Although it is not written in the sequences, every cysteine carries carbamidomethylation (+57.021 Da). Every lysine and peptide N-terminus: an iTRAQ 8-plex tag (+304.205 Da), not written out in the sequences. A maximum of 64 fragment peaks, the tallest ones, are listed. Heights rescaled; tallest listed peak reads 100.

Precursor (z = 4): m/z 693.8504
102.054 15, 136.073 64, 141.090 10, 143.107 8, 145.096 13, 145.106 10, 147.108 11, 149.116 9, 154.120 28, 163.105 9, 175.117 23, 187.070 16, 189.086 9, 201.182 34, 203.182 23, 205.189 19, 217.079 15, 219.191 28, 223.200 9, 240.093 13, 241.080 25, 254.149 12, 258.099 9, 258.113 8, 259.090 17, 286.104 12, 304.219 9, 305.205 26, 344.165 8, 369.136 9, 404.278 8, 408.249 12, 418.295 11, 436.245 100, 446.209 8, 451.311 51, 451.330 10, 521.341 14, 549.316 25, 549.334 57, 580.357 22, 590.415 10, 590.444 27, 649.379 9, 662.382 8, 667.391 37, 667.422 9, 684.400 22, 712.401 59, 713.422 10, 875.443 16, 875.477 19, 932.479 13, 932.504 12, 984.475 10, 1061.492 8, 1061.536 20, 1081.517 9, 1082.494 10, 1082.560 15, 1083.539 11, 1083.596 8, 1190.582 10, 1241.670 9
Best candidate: MLYYGEEQELSSEEISEK
ID confidence: near certain, 99%
Monoisotopic mass: 2771.3673 Da
Intensity explained: 50%
Bond coverage: 10 of 17
Protein: Laminin subunit alpha 4 (LAMA4, A0ABI7VX17)
Position in protein: 484-501
Precursor neutral mass: 2771.372 Da
Fragment matches:
* 102.054 = immonium E
* 136.073 = immonium Y
* 187.070 = int. GE
* 189.086 = int. SE-28
* 217.079 = int. SE
* 241.080 = int. EE-18
* 259.090 = int. EE
* 436.245 = b1
* 451.311 = y1
* 521.341 = a2
* 549.334 = b2
* 580.357 = y2
* 649.379 = y3-18
* 667.391 = y3
* 684.400 = a3
* 712.401 = b3
* 875.477 = b4
* 932.479 = b5
* 1061.536 = b6
* 1190.582 = b7

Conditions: Organism(s): Felis catus. Cats were orally infected with Toxoplasma gondii PRU cysts or given PBS, and six organs were harvested on day 7 post-infection. iTRAQ 8-plex proteomics compared infected and control cats in each organ. Sample details: time: 7 days post-infection. Enzyme used for proteolysis: trypsin. Instrument for these spectra: TripleTOF 5600.